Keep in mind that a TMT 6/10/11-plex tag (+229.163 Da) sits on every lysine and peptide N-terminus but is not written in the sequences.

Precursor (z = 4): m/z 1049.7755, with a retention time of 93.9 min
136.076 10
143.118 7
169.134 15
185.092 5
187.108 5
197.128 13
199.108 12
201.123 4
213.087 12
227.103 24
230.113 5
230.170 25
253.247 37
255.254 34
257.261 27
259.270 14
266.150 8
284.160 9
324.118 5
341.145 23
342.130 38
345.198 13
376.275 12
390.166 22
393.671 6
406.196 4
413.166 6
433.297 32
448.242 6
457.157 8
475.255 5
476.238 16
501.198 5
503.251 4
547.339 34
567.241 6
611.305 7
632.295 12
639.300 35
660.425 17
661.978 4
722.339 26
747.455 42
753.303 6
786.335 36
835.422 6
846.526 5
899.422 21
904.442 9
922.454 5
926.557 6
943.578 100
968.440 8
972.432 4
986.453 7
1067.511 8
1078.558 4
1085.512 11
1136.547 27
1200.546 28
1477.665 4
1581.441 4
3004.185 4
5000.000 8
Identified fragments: 943.578: y7, 747.455: y5, 342.130: DPE internal, 786.335: b4, 639.300: b3, 547.339: y3, 433.297: y2, 1200.546: b8, 1136.547: b8-CH4SO, 722.339: b4-CH4SO, 230.170: cleaved tag, 227.103: PE internal, 341.145: PDQ internal, 390.166: PEY internal, 899.422: b5, 660.425: y4, 476.238: b2, 169.134: PV-CO internal, 345.198: b1, 197.128: PV internal, 213.087: DP internal, 376.275: y1, 199.108: PE-CO internal, 632.295: PEYLE internal, 1085.512: b7, 136.076: imm Y, 284.160: PVS internal, 457.157: DPED internal, 1067.511: b7-H2O, 266.150: PVS-H2O internal, 968.440: b6-H2O, 986.453: b6, 611.305: a3, 835.422: b5-CH4SO, 567.241: PDQPE internal, 926.557: y7-NH3, 413.166: PEDA internal, 448.242: a2, 324.118: DPE-H2O internal, 846.526: y6, 187.108: SV internal, 185.092: DP-CO internal, 922.454: b6-CH4SO, 406.196: EYL internal, 503.251: PEYL internal, 201.123: IS internal, 1477.665: b11-CH4SO
Shortlist: {"DMYM[+15.9949]ISVDPEDAPDQPEYLEIGIESGLPVSLNGK": "very likely"}
Calculated monoisotopic mass: 4195.0634 Da; Precursor mass error: +2.3 ppm; Matched intensity: 81%; Bonds covered: 15 of 33; Measured neutral mass: 4195.073 Da

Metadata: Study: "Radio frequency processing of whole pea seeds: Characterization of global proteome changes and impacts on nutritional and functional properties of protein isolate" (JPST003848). Organism(s): Lathyrus oleraceus subsp. oleraceus. Experimental condition: material: seed protein isolate. The proteins had been digested by trypsin. Instrument of acquisition: Q Exactive.